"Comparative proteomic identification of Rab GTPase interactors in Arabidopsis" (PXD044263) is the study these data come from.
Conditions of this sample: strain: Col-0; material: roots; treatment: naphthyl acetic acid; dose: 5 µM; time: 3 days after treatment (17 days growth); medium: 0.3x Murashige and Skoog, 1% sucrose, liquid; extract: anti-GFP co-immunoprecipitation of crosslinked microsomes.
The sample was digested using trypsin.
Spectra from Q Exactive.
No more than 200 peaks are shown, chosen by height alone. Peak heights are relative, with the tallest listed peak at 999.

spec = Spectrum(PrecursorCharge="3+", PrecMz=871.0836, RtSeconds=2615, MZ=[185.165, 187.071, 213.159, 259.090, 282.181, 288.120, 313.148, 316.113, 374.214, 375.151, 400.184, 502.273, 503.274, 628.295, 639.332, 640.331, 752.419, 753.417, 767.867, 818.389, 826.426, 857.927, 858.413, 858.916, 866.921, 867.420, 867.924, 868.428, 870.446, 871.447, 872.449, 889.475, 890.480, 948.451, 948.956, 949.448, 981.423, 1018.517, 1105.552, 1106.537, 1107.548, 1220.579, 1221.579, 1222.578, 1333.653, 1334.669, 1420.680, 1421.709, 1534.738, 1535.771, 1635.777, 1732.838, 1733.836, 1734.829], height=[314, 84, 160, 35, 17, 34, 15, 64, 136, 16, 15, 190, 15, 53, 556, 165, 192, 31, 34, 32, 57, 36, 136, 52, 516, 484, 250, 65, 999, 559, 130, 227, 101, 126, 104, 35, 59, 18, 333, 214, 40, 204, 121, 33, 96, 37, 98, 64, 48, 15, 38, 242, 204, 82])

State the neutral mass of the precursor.
2610.229 Da, i.e. (m/z − 1.00728) × 3.

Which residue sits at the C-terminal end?
R (arginine).

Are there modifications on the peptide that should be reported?
No modifications to list.

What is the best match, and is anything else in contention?
#1 VLSTGEEYPTNSLDSEHIHQAQR (confident, 99%)

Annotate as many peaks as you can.
mz,ion
185.165,a2
187.071,GE internal
213.159,b2
259.090,EE internal
282.181,b3-H2O
288.120,TGE internal
313.148,PTN internal
316.113,GEE internal
374.214,y3
375.151,STGE internal
400.184,PTNS internal
502.273,y4
503.274,y4 M+1
628.295,PTNSLD internal
639.332,y5
640.331,y5 M+1
752.419,y6
753.417,y6 M+1
767.867,y13++
818.389,y14++
857.927,y15-H2O++
858.413,y15-NH3++
858.916,y15-NH3++ M+1
866.921,y15++
867.420,y15++ M+1
867.924,y15++ M+2
868.428,y15++ M+3
889.475,y7
890.480,y7 M+1
948.451,y16++
948.956,y16++ M+1
1018.517,y8
1105.552,y9
1220.579,y10
1221.579,y10 M+1
1222.578,y10 M+2
1333.653,y11
1420.680,y12
1534.738,y13
1635.777,y14
1732.838,y15
1733.836,y15 M+1
1734.829,y15 M+2

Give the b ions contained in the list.
b2.

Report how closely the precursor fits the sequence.
Compared with the calculated m/z (871.0843), the error amounts to -0.8 ppm.

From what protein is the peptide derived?
(thale cress) hypothetical protein (AT9943_LOCUS15273, A0A7G2EYQ5), residues 1011 to 1033 (not unique: other genes encoding it, 4).